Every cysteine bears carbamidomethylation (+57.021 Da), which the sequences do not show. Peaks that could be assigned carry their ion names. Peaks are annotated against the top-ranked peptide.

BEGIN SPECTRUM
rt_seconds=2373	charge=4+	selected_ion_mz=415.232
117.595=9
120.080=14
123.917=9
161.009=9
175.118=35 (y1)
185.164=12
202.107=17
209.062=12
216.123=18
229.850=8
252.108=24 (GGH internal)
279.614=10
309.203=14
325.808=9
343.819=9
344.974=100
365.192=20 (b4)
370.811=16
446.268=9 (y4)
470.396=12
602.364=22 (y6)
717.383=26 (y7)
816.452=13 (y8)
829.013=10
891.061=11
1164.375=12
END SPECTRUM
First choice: IGGHLVAGHVDGVGTIR [probable, 90%]
Intensity explained: 32%; Protein match: Riboflavin synthase (ribE, A0A0K2GFF9); Location: 93-109; Protein's organism: Nitrospira moscoviensis; Observed mass: 1656.899 Da

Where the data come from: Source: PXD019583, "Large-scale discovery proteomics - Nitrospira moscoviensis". Sampled organism(s): Nitrospira moscoviensis. The sample: run type: fraction series; strain: M-1; genome: NZ_CP011801.1; material: cells; medium: NOB mineral salts medium with nitrite; setting: membrane bioreactor, steady state; extract: soluble protein fraction, high pH reversed-phase fractionated; fraction: high pH fraction 7. The protease here was trypsin. Tandem mass spectra were obtained on Q Exactive.